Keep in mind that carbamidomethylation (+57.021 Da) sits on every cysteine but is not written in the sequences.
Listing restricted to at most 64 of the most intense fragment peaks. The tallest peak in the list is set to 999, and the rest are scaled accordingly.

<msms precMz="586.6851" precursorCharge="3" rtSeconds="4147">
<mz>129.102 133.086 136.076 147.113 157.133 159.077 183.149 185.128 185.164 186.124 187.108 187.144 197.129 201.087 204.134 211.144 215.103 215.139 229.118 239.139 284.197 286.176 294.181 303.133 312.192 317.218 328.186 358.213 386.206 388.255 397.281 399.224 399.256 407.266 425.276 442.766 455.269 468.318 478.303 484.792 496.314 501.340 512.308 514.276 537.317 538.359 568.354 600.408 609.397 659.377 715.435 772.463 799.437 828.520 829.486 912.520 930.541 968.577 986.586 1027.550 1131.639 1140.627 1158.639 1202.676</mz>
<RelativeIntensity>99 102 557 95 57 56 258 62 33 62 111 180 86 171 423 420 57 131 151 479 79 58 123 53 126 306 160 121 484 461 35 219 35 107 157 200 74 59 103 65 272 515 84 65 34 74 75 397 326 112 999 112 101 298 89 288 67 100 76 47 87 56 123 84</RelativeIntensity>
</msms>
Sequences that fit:
#1 IPLTLAYGTLDVLALGK [95%]
Modified residues: none
Molecular formula: C83H140N18O23
Calculated monoisotopic mass: 1757.0339 Da
Precursor error: -0.2 ppm
Backbone bonds with an ion: 14 of 16
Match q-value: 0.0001
Protein: Sll0513 protein (sll0513, Q55474)
Identified fragments:
- y1+, 147.113
- y2+, 204.134
- y3+, 317.218
- y4+, 388.255
- y5+, 501.340
- y6+, 600.408
- y7+, 715.435
- y8+, 828.520
- y10+, 986.586
- b2+, 211.144
- b4+, 425.276
- b5+, 538.359
- b6+, 609.397
- b7+, 772.463
- b8+, 829.486
- b11+, 1158.639
- y1-H2O+, 129.102
- y2-H2O+, 186.124
- y2-NH3+, 187.108
- y10-H2O+, 968.577
- y10-H2O++, 484.792
- y11-H2O+, 1131.639
- y12-H2O+, 1202.676
- b4-H2O+, 407.266
- b9-H2O+, 912.520
- b11-H2O+, 1140.627
- a2+, 183.149
- a4+, 397.281
- internal LA-CO, 157.133
- internal GT, 159.077
- internal LA, 185.128
- internal LT-CO, 187.144
- internal LT-H2O, 197.129
- internal DV, 215.103
- internal LT, 215.139
- internal LD, 229.118
- internal VLA, 284.197
- internal TLA, 286.176
- internal PLT-H2O, 294.181
- internal PLT, 312.192
- internal LDV, 328.186
- internal DVLA, 399.224
- internal PLTLA, 496.314
- internal PLTLAY, 659.377
- imm. Y, 136.076

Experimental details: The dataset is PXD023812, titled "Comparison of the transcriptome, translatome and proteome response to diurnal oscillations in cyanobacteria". Sample: Synechocystis sp. PCC 6803 substr. GT-I. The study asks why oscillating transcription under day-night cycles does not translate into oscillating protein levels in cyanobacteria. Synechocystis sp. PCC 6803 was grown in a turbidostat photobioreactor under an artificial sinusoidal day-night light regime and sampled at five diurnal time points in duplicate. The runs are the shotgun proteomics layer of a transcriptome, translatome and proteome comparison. Conditions of this sample: strain: PCC 6803 substrain GT-I; material: cells; medium: BG-11; setting: turbidostat photobioreactor, artificial day-night light regime, 7% CO2. Digestion enzyme: trypsin. Note that the data were acquired on Q Exactive HF with HCD fragmentation.